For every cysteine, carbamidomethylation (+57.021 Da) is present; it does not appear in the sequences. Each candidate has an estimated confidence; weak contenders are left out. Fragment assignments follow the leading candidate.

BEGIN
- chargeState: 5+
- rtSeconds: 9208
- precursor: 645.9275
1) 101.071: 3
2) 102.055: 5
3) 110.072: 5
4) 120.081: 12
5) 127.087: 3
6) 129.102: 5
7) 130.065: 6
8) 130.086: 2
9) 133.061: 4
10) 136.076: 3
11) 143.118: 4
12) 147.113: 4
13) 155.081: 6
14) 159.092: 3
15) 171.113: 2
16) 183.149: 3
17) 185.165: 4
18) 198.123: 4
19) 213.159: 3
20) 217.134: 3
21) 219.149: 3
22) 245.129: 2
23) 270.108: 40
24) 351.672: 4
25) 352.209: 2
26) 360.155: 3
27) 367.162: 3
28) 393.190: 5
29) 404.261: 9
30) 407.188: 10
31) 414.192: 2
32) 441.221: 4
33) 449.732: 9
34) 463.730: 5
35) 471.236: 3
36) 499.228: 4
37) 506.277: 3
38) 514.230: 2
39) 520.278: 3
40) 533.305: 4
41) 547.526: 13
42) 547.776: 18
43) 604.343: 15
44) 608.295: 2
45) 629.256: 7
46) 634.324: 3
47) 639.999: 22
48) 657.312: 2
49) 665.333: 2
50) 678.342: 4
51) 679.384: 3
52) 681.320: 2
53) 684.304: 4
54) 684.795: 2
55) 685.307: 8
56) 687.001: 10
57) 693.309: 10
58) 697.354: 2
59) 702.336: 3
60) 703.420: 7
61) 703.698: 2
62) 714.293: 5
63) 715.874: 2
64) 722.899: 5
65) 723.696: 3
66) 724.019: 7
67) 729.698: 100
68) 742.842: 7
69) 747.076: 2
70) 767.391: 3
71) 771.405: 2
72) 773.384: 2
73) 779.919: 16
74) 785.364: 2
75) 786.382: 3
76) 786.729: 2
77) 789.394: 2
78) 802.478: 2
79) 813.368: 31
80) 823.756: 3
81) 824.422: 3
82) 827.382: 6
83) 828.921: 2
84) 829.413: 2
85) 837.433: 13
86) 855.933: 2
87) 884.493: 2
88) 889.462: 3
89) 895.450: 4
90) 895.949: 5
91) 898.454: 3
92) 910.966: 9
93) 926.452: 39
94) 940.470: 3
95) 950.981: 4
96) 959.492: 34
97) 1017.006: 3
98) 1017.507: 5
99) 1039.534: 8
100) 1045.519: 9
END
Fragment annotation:
147.113  y1+
404.261  y3+
533.305  y4+
604.343  y5+
352.209  y6++
802.478  y7+
679.384  y12++
722.899  y13++
779.919  y14++
837.433  y15++
910.966  y16++
959.492  y17++
639.999  y17+++
1017.006  y18++
678.342  y18+++
1045.519  y19++
697.354  y19+++
729.698  y20+++
767.391  y21+++
499.228  b4+
685.307  b5+
813.368  b6+
407.188  b6++
926.452  b7+
463.730  b7++
1039.534  b8+
129.102  y1-H2O+
130.086  y1-NH3+
771.405  y14-NH3++
828.921  y15-NH3++
950.981  y17-NH3++
219.149  a2+
471.236  a4+
657.312  a5+
898.454  a7+
127.087  PG-CO internal
143.118  VA-CO internal
155.081  PG internal
171.113  VA internal
217.134  PF-CO internal
245.129  PF internal
270.108  PGD internal
360.155  DPF internal
367.162  PGDP internal
514.230  PGDPF internal
629.256  PGDPFD internal
101.071  immonium Q
102.055  immonium E
110.072  immonium H
120.081  immonium F
159.092  immonium W
1017.507  y18++ M+1
Best candidate: VFDHWQILPGDPFDNSSRPSQVVAETRK 99%
Calculated mass: 3224.6003 Da | Matched intensity: 70% | Protein: Elongation factor 2 (EEF2, P13639) | Position in protein: 813-840 | Neutral mass: 3224.601 Da

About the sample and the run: Sampled organism(s): Homo sapiens. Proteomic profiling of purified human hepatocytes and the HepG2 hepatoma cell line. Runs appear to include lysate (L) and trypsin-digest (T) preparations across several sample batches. Sample conditions: method: Q Exactive, LC-MS/MS. The method of fragmentation was HCD.